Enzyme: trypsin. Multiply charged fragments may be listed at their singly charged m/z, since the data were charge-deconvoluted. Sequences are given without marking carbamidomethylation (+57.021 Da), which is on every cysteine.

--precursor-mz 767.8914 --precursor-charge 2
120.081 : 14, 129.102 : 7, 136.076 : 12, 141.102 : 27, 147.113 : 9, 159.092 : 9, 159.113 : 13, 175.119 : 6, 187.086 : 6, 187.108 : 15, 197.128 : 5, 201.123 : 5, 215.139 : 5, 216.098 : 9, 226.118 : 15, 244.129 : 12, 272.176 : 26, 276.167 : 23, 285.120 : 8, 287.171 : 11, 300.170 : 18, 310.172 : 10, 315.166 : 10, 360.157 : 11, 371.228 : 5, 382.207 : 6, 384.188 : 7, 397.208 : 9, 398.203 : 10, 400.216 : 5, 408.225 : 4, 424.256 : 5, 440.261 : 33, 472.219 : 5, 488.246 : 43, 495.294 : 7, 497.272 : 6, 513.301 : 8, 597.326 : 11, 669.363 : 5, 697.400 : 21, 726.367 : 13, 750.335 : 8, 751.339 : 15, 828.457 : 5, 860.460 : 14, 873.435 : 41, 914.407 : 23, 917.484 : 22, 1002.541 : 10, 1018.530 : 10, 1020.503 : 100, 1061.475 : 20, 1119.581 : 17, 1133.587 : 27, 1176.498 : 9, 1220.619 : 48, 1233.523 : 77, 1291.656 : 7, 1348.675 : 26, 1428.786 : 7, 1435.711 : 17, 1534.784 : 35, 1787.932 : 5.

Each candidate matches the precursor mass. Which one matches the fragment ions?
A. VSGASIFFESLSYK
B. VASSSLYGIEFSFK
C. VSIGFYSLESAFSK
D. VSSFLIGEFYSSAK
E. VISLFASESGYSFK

A
Per candidate, the matched b and y ions number 15 for A, 2 for B, 4 for C, 4 for D and 2 for E.

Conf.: almost certain, 99%
Peaks accounted for:
immonium F: 120.08
y1-H2O+: 129.10
immonium Y: 136.08
y1+: 147.11
a2+: 159.11
b2+: 187.11
internal SI: 201.12
internal SGA: 216.10
b3-H2O+: 226.12
b3+: 244.13
a4+: 287.17
y2+: 310.17
b4+: 315.17
b5-H2O+: 384.19
y3+: 397.21
internal IFF: 408.23
b6-H2O+: 497.27
y5+: 597.33
y6+: 726.37
y7+: 873.44
y8+: 1020.50
y9+: 1133.59
y10+: 1220.62
y11+: 1291.66
y12+: 1348.68
y13+: 1435.71
precursor+: 1534.78